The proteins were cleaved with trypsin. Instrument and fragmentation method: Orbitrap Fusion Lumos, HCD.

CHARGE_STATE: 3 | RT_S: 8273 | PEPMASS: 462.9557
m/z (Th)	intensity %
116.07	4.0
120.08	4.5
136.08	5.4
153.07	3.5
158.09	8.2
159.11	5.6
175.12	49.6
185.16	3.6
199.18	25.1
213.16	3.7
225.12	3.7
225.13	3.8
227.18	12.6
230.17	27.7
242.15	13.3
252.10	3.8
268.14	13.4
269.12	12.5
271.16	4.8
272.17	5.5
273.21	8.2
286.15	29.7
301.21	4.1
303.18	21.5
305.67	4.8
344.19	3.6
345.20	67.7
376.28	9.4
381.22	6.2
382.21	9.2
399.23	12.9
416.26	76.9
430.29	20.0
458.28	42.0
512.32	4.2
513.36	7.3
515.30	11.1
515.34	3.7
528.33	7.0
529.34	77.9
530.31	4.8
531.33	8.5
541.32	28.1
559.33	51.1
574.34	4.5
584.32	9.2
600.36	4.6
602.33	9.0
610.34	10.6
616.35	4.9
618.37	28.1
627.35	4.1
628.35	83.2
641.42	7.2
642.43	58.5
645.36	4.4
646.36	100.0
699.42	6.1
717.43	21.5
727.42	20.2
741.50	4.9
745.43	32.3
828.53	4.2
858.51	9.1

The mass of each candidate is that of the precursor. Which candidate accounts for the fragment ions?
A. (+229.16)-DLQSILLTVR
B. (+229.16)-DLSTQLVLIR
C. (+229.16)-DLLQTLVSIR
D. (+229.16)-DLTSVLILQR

Choice D ((+229.16)-DLTSVLILQR). Matches among the b and y ions: 4 for A, 5 for B, 4 for C and 13 for D.

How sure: confident, 99%
Fragment annotation: 158.09 y1-NH3, 175.12 y1, 185.16 internal VL-CO, 199.18 internal LI-CO, 213.16 internal VL, 227.18 internal LI, 230.17 whole tag, 242.15 internal LQ, 286.15 y2-NH3, 303.18 y2, 345.20 b1, 399.23 y3-NH3, 416.26 y3, 430.29 a2, 458.28 b2, 512.32 y4-NH3, 529.34 y4, 531.33 a3, 541.32 b3-H2O, 559.33 b3, 618.37 a4, 628.35 b4-H2O, 642.43 y5, 646.36 b4, 717.43 a5, 727.42 b5-H2O, 741.50 y6, 745.43 b5, 828.53 y7, 858.51 b6